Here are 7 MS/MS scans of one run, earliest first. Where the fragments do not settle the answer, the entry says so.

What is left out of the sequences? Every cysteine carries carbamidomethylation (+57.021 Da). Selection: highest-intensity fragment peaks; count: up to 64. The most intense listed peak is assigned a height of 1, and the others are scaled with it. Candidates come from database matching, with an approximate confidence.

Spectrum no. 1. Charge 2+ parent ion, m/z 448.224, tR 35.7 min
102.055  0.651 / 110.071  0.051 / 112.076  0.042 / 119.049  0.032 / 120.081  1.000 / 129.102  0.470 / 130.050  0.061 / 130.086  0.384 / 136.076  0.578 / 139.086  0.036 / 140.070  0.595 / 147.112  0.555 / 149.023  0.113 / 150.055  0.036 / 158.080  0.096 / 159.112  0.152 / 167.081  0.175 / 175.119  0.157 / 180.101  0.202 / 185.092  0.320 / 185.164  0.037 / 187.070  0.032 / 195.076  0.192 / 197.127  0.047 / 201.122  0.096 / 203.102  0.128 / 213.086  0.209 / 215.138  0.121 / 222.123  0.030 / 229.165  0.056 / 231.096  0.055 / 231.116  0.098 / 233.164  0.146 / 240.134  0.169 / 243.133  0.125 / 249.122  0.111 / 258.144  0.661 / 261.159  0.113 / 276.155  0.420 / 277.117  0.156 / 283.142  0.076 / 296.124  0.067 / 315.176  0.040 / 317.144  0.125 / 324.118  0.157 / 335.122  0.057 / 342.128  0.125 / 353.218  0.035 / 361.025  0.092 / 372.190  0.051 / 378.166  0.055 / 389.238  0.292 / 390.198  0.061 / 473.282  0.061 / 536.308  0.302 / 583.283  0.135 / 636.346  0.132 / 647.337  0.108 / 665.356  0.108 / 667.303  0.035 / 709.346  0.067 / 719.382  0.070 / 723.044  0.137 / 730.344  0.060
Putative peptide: ETEFLEK (confident)
Calculated mass: 894.4335 Da
Bonds covered: 5 of 6
Neutral mass: 894.433 Da
Residues whose order the peaks leave open: E1-T2
Ions assigned:
102.055  0.651 <a1> / 110.071  0.051 <none> / 112.076  0.042 <none> / 119.049  0.032 <none> / 120.081  1.000 <immonium F> / 129.102  0.470 <y1-H2O> / 130.050  0.061 <none> / 130.086  0.384 <y1-NH3> / 136.076  0.578 <none> / 139.086  0.036 <none> / 140.070  0.595 <none> / 147.112  0.555 <y1> / 149.023  0.113 <none> / 150.055  0.036 <none> / 158.080  0.096 <none> / 159.112  0.152 <none> / 167.081  0.175 <none> / 175.119  0.157 <none> / 180.101  0.202 <none> / 185.092  0.320 <none> / 185.164  0.037 <none> / 187.070  0.032 <none> / 195.076  0.192 <none> / 197.127  0.047 <none> / 201.122  0.096 <none> / 203.102  0.128 <a2> / 213.086  0.209 <b2-H2O> / 215.138  0.121 <LE-CO internal> / 222.123  0.030 <none> / 229.165  0.056 <none> / 231.096  0.055 <b2> / 231.116  0.098 <none> / 233.164  0.146 <FL-CO internal> / 240.134  0.169 <none> / 243.133  0.125 <LE internal> / 249.122  0.111 <EF-CO internal> / 258.144  0.661 <y2-H2O> / 261.159  0.113 <FL internal> / 276.155  0.420 <y2> / 277.117  0.156 <EF internal> / 283.142  0.076 <none> / 296.124  0.067 <none> / 315.176  0.040 <none> / 317.144  0.125 <none> / 324.118  0.157 <none> / 335.122  0.057 <none> / 342.128  0.125 <b3-H2O> / 353.218  0.035 <none> / 361.025  0.092 <none> / 372.190  0.051 <EFL-H2O internal> / 378.166  0.055 <TEF internal> / 389.238  0.292 <y3> / 390.198  0.061 <EFL internal> / 473.282  0.061 <none> / 536.308  0.302 <y4> / 583.283  0.135 <none> / 636.346  0.132 <none> / 647.337  0.108 <y5-H2O> / 665.356  0.108 <y5> / 667.303  0.035 <none> / 709.346  0.067 <none> / 719.382  0.070 <none> / 723.044  0.137 <none> / 730.344  0.060 <none>

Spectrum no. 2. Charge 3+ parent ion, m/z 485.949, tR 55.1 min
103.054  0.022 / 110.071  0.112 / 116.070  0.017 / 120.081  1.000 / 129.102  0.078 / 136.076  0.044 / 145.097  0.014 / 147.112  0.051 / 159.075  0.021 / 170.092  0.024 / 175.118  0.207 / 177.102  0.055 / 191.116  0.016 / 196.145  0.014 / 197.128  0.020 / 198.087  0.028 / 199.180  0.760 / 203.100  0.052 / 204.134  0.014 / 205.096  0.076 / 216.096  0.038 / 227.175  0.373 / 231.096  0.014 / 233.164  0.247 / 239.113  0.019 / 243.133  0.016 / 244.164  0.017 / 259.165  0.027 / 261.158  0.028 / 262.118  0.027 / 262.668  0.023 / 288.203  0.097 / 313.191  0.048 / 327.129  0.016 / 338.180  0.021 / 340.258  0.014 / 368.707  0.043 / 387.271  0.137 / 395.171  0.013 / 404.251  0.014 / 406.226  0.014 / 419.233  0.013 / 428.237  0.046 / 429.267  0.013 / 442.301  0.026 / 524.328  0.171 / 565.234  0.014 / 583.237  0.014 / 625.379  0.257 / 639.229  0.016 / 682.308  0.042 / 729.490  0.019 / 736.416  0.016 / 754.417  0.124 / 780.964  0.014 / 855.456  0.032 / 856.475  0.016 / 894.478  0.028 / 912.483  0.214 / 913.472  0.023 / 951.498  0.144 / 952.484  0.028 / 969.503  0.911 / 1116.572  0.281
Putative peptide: ILLFGGTETHVLR (confident)
Calculated mass: 1454.8245 Da
Bonds covered: 11 of 12
Neutral mass: 1454.825 Da
Residues whose order the peaks leave open: none
Ions assigned:
103.054  0.022 <none> / 110.071  0.112 <immonium H> / 116.070  0.017 <none> / 120.081  1.000 <immonium F> / 129.102  0.078 <none> / 136.076  0.044 <none> / 145.097  0.014 <none> / 147.112  0.051 <none> / 159.075  0.021 <GT internal> / 170.092  0.024 <none> / 175.118  0.207 <y1> / 177.102  0.055 <FG-CO internal> / 191.116  0.016 <none> / 196.145  0.014 <none> / 197.128  0.020 <none> / 198.087  0.028 <GGT-H2O internal> / 199.180  0.760 <a2> / 203.100  0.052 <TE-CO internal> / 204.134  0.014 <none> / 205.096  0.076 <FG internal> / 216.096  0.038 <GGT internal> / 227.175  0.373 <b2> / 231.096  0.014 <TE internal> / 233.164  0.247 <LF-CO internal> / 239.113  0.019 <TH internal> / 243.133  0.016 <none> / 244.164  0.017 <none> / 259.165  0.027 <none> / 261.158  0.028 <LF internal> / 262.118  0.027 <FGG internal> / 262.668  0.023 <y4 2+> / 288.203  0.097 <y2> / 313.191  0.048 <y5 2+> / 327.129  0.016 <none> / 338.180  0.021 <THV internal> / 340.258  0.014 <b3> / 368.707  0.043 <y6-H2O 2+> / 387.271  0.137 <y3> / 395.171  0.013 <none> / 404.251  0.014 <none> / 406.226  0.014 <none> / 419.233  0.013 <y7-H2O 2+> / 428.237  0.046 <y7 2+> / 429.267  0.013 <none> / 442.301  0.026 <none> / 524.328  0.171 <y4> / 565.234  0.014 <none> / 583.237  0.014 <none> / 625.379  0.257 <y5> / 639.229  0.016 <none> / 682.308  0.042 <none> / 729.490  0.019 <none> / 736.416  0.016 <y6-H2O> / 754.417  0.124 <y6> / 780.964  0.014 <none> / 855.456  0.032 <y7> / 856.475  0.016 <none> / 894.478  0.028 <y8-H2O> / 912.483  0.214 <y8> / 913.472  0.023 <none> / 951.498  0.144 <y9-H2O> / 952.484  0.028 <y9-NH3> / 969.503  0.911 <y9> / 1116.572  0.281 <y10>

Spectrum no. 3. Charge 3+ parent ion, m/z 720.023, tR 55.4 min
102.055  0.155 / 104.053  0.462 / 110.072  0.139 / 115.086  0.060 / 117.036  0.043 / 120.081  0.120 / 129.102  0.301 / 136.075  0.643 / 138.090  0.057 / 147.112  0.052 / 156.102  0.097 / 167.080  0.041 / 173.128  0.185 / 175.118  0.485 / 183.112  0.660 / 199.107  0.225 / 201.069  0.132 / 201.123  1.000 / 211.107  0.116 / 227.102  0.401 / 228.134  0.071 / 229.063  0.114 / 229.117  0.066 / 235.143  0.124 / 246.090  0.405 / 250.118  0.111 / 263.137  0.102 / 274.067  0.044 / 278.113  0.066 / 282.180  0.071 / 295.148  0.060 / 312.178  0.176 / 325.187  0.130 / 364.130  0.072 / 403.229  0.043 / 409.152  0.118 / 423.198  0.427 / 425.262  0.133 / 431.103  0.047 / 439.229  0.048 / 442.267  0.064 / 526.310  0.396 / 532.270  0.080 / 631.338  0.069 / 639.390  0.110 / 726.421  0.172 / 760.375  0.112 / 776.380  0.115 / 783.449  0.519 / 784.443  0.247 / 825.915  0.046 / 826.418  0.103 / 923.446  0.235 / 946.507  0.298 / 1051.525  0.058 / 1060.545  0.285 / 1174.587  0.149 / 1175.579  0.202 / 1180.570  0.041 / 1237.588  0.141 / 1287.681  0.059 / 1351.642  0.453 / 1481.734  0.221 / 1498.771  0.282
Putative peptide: MNYVVTVNGEKYEVEVER (confident)
Calculated mass: 2157.0412 Da
Bonds covered: 14 of 17
Neutral mass: 2157.047 Da
Residues whose order the peaks leave open: M1-N2, T6-V7, V16-E17
Ions assigned:
102.055  0.155 <immonium E> / 104.053  0.462 <immonium M> / 110.072  0.139 <none> / 115.086  0.060 <none> / 117.036  0.043 <none> / 120.081  0.120 <none> / 129.102  0.301 <none> / 136.075  0.643 <immonium Y> / 138.090  0.057 <none> / 147.112  0.052 <none> / 156.102  0.097 <none> / 167.080  0.041 <none> / 173.128  0.185 <none> / 175.118  0.485 <y1> / 183.112  0.660 <none> / 199.107  0.225 <none> / 201.069  0.132 <none> / 201.123  1.000 <none> / 211.107  0.116 <none> / 227.102  0.401 <none> / 228.134  0.071 <none> / 229.063  0.114 <b2-NH3> / 229.117  0.066 <none> / 235.143  0.124 <none> / 246.090  0.405 <b2> / 250.118  0.111 <none> / 263.137  0.102 <none> / 274.067  0.044 <none> / 278.113  0.066 <none> / 282.180  0.071 <none> / 295.148  0.060 <none> / 312.178  0.176 <none> / 325.187  0.130 <none> / 364.130  0.072 <none> / 403.229  0.043 <y3> / 409.152  0.118 <b3> / 423.198  0.427 <none> / 425.262  0.133 <none> / 431.103  0.047 <none> / 439.229  0.048 <none> / 442.267  0.064 <none> / 526.310  0.396 <none> / 532.270  0.080 <y4> / 631.338  0.069 <y5> / 639.390  0.110 <none> / 726.421  0.172 <none> / 760.375  0.112 <y6> / 776.380  0.115 <y13 2+> / 783.449  0.519 <none> / 784.443  0.247 <none> / 825.915  0.046 <y14 2+> / 826.418  0.103 <none> / 923.446  0.235 <y7> / 946.507  0.298 <none> / 1051.525  0.058 <y8> / 1060.545  0.285 <none> / 1174.587  0.149 <none> / 1175.579  0.202 <none> / 1180.570  0.041 <y9> / 1237.588  0.141 <y10> / 1287.681  0.059 <none> / 1351.642  0.453 <y11> / 1481.734  0.221 <none> / 1498.771  0.282 <none>

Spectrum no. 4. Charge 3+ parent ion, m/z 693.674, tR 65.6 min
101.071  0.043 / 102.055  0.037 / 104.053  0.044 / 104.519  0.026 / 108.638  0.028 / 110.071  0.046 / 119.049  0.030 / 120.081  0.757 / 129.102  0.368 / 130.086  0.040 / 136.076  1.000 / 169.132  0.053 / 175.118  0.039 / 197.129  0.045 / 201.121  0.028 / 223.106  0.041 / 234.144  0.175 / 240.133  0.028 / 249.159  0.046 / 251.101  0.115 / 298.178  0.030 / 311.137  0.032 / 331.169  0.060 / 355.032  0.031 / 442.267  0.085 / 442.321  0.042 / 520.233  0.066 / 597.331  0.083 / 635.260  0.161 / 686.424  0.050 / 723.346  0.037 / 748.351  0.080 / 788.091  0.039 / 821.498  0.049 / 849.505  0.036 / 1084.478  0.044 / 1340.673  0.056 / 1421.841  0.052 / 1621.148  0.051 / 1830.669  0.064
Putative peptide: KIPVTFYFGDYIDNGDSK (fairly confident)
Calculated mass: 2077.9997 Da
Bonds covered: 5 of 17
Neutral mass: 2078.000 Da
Residues whose order the peaks leave open: K1-F6, Y7-Y11, N14-D16, S17-K18
Ions assigned:
101.071  0.043 <none> / 102.055  0.037 <none> / 104.053  0.044 <none> / 104.519  0.026 <none> / 108.638  0.028 <none> / 110.071  0.046 <none> / 119.049  0.030 <none> / 120.081  0.757 <immonium F> / 129.102  0.368 <y1-H2O> / 130.086  0.040 <y1-NH3> / 136.076  1.000 <immonium Y> / 169.132  0.053 <PV-CO internal> / 175.118  0.039 <none> / 197.129  0.045 <PV internal> / 201.121  0.028 <VT internal> / 223.106  0.041 <none> / 234.144  0.175 <y2> / 240.133  0.028 <none> / 249.159  0.046 <none> / 251.101  0.115 <none> / 298.178  0.030 <none> / 311.137  0.032 <FY internal> / 331.169  0.060 <none> / 355.032  0.031 <none> / 442.267  0.085 <none> / 442.321  0.042 <none> / 520.233  0.066 <y5> / 597.331  0.083 <none> / 635.260  0.161 <y6> / 686.424  0.050 <b6> / 723.346  0.037 <none> / 748.351  0.080 <y7> / 788.091  0.039 <none> / 821.498  0.049 <none> / 849.505  0.036 <none> / 1084.478  0.044 <none> / 1340.673  0.056 <none> / 1421.841  0.052 <none> / 1621.148  0.051 <none> / 1830.669  0.064 <none>

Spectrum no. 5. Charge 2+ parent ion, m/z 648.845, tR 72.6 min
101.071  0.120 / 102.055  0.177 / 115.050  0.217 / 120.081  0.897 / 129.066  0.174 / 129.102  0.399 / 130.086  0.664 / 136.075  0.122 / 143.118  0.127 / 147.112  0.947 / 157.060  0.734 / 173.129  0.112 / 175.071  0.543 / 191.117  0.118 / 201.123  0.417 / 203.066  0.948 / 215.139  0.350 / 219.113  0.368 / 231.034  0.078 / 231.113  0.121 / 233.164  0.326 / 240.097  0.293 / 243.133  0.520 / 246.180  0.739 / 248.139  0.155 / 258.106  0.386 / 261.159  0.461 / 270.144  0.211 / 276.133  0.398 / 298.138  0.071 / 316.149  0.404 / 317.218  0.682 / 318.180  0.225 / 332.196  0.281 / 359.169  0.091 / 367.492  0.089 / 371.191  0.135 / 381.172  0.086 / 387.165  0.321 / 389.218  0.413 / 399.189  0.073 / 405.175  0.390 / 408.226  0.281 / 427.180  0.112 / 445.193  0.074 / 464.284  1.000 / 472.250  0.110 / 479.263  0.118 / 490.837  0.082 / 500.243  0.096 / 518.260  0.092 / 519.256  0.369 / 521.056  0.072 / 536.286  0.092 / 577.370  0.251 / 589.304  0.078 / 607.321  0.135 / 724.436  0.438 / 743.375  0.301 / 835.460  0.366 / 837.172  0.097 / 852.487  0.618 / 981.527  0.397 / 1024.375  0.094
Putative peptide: SDLEQFIFAVK (confident)
Calculated mass: 1295.6762 Da
Bonds covered: 9 of 10
Neutral mass: 1295.675 Da
Residues whose order the peaks leave open: S1-D2
Ions assigned:
101.071  0.120 <immonium Q> / 102.055  0.177 <immonium E> / 115.050  0.217 <none> / 120.081  0.897 <immonium F> / 129.066  0.174 <none> / 129.102  0.399 <y1-H2O> / 130.086  0.664 <y1-NH3> / 136.075  0.122 <none> / 143.118  0.127 <none> / 147.112  0.947 <y1> / 157.060  0.734 <none> / 173.129  0.112 <none> / 175.071  0.543 <a2> / 191.117  0.118 <FA-CO internal> / 201.123  0.417 <none> / 203.066  0.948 <b2> / 215.139  0.350 <LE-CO internal> / 219.113  0.368 <FA internal> / 231.034  0.078 <none> / 231.113  0.121 <none> / 233.164  0.326 <FI-CO internal> / 240.097  0.293 <EQ-H2O internal> / 243.133  0.520 <LE internal> / 246.180  0.739 <y2> / 248.139  0.155 <QF-CO internal> / 258.106  0.386 <EQ internal> / 261.159  0.461 <FI internal> / 270.144  0.211 <none> / 276.133  0.398 <QF internal> / 298.138  0.071 <b3-H2O> / 316.149  0.404 <b3> / 317.218  0.682 <y3> / 318.180  0.225 <FAV internal> / 332.196  0.281 <IFA internal> / 359.169  0.091 <none> / 367.492  0.089 <none> / 371.191  0.135 <LEQ internal> / 381.172  0.086 <none> / 387.165  0.321 <EQF-H2O internal> / 389.218  0.413 <QFI internal> / 399.189  0.073 <none> / 405.175  0.390 <EQF internal> / 408.226  0.281 <FIF internal> / 427.180  0.112 <b4-H2O> / 445.193  0.074 <b4> / 464.284  1.000 <y4> / 472.250  0.110 <none> / 479.263  0.118 <FIFA internal> / 490.837  0.082 <none> / 500.243  0.096 <none> / 518.260  0.092 <LEQF internal> / 519.256  0.369 <none> / 521.056  0.072 <none> / 536.286  0.092 <QFIF internal> / 577.370  0.251 <y5> / 589.304  0.078 <none> / 607.321  0.135 <none> / 724.436  0.438 <y6> / 743.375  0.301 <none> / 835.460  0.366 <y7-NH3> / 837.172  0.097 <none> / 852.487  0.618 <y7> / 981.527  0.397 <y8> / 1024.375  0.094 <none>

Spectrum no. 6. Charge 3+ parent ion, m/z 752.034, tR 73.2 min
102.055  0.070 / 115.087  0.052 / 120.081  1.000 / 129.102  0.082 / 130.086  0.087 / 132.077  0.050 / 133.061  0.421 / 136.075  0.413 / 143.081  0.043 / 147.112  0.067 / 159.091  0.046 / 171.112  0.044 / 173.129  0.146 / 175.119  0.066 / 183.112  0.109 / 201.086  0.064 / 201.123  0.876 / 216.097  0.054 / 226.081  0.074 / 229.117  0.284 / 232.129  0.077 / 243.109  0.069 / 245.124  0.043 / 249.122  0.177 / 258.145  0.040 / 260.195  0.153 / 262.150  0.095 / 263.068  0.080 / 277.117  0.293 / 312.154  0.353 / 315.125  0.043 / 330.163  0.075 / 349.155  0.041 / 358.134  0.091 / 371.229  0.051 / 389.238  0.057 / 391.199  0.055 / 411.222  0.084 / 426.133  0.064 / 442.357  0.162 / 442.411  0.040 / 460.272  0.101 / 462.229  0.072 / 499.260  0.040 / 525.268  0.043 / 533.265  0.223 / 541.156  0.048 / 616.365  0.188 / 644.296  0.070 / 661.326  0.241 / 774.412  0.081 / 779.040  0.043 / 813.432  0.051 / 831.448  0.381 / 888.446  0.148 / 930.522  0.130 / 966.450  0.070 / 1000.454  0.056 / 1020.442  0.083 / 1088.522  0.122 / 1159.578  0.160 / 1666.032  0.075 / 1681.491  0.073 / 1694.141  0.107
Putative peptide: DLTVNQDYM(ox)DLVNTGVAELK (fairly confident)
Calculated mass: 2253.0835 Da
Bonds covered: 9 of 19
Neutral mass: 2253.080 Da
Residues whose order the peaks leave open: D1-L2, V4-L11, N13-T14, G15-V16
Ions assigned:
102.055  0.070 <immonium E> / 115.087  0.052 <none> / 120.081  1.000 <none> / 129.102  0.082 <y1-H2O> / 130.086  0.087 <y1-NH3> / 132.077  0.050 <none> / 133.061  0.421 <none> / 136.075  0.413 <immonium Y> / 143.081  0.043 <none> / 147.112  0.067 <y1> / 159.091  0.046 <none> / 171.112  0.044 <none> / 173.129  0.146 <none> / 175.119  0.066 <none> / 183.112  0.109 <none> / 201.086  0.064 <none> / 201.123  0.876 <a2> / 216.097  0.054 <none> / 226.081  0.074 <none> / 229.117  0.284 <b2> / 232.129  0.077 <none> / 243.109  0.069 <none> / 245.124  0.043 <none> / 249.122  0.177 <none> / 258.145  0.040 <TGV internal> / 260.195  0.153 <y2> / 262.150  0.095 <none> / 263.068  0.080 <none> / 277.117  0.293 <none> / 312.154  0.353 <b3-H2O> / 315.125  0.043 <none> / 330.163  0.075 <b3> / 349.155  0.041 <none> / 358.134  0.091 <NQD internal> / 371.229  0.051 <y3-H2O> / 389.238  0.057 <y3> / 391.199  0.055 <none> / 411.222  0.084 <b4-H2O> / 426.133  0.064 <DYM(ox) internal> / 442.357  0.162 <none> / 442.411  0.040 <none> / 460.272  0.101 <y4> / 462.229  0.072 <none> / 499.260  0.040 <none> / 525.268  0.043 <b5-H2O> / 533.265  0.223 <none> / 541.156  0.048 <DYM(ox)D internal> / 616.365  0.188 <y6> / 644.296  0.070 <none> / 661.326  0.241 <none> / 774.412  0.081 <none> / 779.040  0.043 <none> / 813.432  0.051 <none> / 831.448  0.381 <y8> / 888.446  0.148 <none> / 930.522  0.130 <y9> / 966.450  0.070 <none> / 1000.454  0.056 <none> / 1020.442  0.083 <none> / 1088.522  0.122 <none> / 1159.578  0.160 <none> / 1666.032  0.075 <none> / 1681.491  0.073 <none> / 1694.141  0.107 <none>

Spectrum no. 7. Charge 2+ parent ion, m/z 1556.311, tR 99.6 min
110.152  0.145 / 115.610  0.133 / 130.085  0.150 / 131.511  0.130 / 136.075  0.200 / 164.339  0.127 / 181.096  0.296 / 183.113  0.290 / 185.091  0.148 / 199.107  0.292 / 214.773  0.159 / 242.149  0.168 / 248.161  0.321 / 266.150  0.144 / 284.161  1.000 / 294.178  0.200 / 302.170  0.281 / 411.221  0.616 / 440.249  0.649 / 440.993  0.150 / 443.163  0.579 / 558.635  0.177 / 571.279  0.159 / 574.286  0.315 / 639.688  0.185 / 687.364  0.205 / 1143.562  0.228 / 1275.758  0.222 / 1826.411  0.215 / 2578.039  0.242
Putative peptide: VTTMPTIQLEDTALIDLINDVQLYYTK (tentative)
Neutral mass: 3110.607 Da
Ions assigned:
110.152  0.145 <none> / 115.610  0.133 <none> / 130.085  0.150 <y1-NH3> / 131.511  0.130 <none> / 136.075  0.200 <immonium Y> / 164.339  0.127 <none> / 181.096  0.296 <PT-H2O internal> / 183.113  0.290 <b2-H2O> / 185.091  0.148 <none> / 199.107  0.292 <PT internal> / 214.773  0.159 <none> / 242.149  0.168 <IQ internal> / 248.161  0.321 <y2> / 266.150  0.144 <none> / 284.161  1.000 <b3-H2O> / 294.178  0.200 <none> / 302.170  0.281 <b3> / 411.221  0.616 <y3> / 440.249  0.649 <PTIQ internal> / 440.993  0.150 <none> / 443.163  0.579 <none> / 558.635  0.177 <none> / 571.279  0.159 <none> / 574.286  0.315 <y4> / 639.688  0.185 <none> / 687.364  0.205 <y5> / 1143.562  0.228 <y9> / 1275.758  0.222 <none> / 1826.411  0.215 <none> / 2578.039  0.242 <none>

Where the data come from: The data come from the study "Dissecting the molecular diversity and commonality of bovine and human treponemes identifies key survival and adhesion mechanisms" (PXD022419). The sample: material: cell pellet. Proteins were proteolysed with trypsin. The peptides were measured on Q Exactive.